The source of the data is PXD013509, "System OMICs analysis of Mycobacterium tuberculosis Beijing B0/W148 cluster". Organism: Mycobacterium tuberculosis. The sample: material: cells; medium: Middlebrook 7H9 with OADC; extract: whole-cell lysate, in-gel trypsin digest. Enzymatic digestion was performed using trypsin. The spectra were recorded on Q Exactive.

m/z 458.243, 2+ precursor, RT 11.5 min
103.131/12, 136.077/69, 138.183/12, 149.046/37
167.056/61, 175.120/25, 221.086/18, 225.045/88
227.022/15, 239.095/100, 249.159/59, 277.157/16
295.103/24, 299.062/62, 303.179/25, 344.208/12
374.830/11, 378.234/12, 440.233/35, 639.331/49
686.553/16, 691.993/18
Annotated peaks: Imm-Y at 136.077, a2 at 249.159, y6 at 639.331, y4 at 440.233, y3 at 303.179, y1 at 175.120, b2 at 277.157
Best match: YLAQHAGR - 99%
Chemical formula: C40H62N14O11
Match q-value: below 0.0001
Order taken from the database: Y1-L2, A3-Q4, A6-G7